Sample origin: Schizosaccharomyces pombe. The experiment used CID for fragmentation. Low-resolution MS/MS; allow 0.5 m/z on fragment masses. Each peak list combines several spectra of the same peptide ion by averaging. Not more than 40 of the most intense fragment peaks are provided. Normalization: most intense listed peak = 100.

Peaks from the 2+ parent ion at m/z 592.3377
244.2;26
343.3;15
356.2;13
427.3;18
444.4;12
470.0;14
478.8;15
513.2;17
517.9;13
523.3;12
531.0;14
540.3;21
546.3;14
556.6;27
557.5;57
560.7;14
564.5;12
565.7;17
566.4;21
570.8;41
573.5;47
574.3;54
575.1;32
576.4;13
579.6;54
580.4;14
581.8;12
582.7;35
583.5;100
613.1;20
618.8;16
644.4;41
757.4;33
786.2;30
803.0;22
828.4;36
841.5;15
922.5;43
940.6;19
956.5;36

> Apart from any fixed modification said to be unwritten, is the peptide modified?
Modifications to report: none.

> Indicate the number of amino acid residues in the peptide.
11 residues long.

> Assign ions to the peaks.
| m/z | ion |
|---|---|
| 244.2 | y2 +PK |
| 343.3 | y3 +V |
| 444.4 | y4 +T |
| 573.5 | y5 +E |
| 644.4 | y6 +A |
| 757.4 | y7 +I |
| 828.4 | y8 +A |
| 956.5 | y9 +Q |
| 478.8 | y9++ |
| 356.2 | b3 +NLQ |
| 427.3 | b4 +A |
| 540.3 | b5 +I |
| 841.5 | b8 +AET |
| 940.6 | b9 +V |
| 523.3 | b5-NH3 |
| 922.5 | b9-H2O |
| 583.5 | parent-H2O++ |

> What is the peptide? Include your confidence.
NLQAIAETVPK
Conf.: 99%

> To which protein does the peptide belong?
Serine--tRNA ligase, mitochondrial (dia4, Q9UTB2), residues 70 to 80.

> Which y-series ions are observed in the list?
y2, y3, y4, y5, y6, y7, y8 and y9.

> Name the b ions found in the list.
b3, b4, b5, b8 and b9.

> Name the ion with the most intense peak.
You are looking at parent-H2O++ at m/z 583.5, which corresponds to the whole peptide after loss of water.